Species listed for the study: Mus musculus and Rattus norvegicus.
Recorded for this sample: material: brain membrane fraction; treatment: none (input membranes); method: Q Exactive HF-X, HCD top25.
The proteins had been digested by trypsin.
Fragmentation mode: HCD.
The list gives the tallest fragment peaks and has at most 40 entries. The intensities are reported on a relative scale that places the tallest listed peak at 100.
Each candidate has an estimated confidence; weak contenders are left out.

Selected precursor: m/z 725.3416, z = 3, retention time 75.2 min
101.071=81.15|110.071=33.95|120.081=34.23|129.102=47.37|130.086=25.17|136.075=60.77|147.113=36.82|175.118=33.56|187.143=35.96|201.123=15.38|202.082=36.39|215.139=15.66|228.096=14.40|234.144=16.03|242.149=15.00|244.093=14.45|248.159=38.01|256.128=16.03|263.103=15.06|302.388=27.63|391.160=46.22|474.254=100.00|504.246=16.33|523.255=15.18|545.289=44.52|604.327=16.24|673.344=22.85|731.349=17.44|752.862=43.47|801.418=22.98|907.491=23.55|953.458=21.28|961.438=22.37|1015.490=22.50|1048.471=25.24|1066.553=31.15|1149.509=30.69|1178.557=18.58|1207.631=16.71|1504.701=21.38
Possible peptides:
* FDQLYGSTITSC[+57.0215]QQAPETK [confident]
Mods: carbamidomethylation on C12
Formula: C93H144N24O34S
Explained intensity: 63%
Backbone bonds with an ion: 12 of 18
Taxon: Mus musculus
Fragment ions: 101.071: imm Q, 120.081: imm F, 129.102: y1-H2O+, 130.086: y1-NH3+, 136.075: imm Y, 147.113: y1+, 187.143: internal TI-CO, 215.139: internal TI, 242.149: internal QL, 244.093: internal DQ, 248.159: y2+, 263.103: b2+, 391.160: b3+, 474.254: y4+, 504.246: b4+, 545.289: y5+, 673.344: y6+, 801.418: y7+, 961.438: y8+, 1048.471: y9+, 1149.509: y10+
Likely co-fragmented peptide: SNQPSSAVHSSTVIPTGAYGQVAHSMASK [z=4] - 202.082: b2+, 234.144: y2+, 523.255: y5+, 731.349: y7+, 1015.490: y10+, 1178.557: y11+, 1504.701: y15+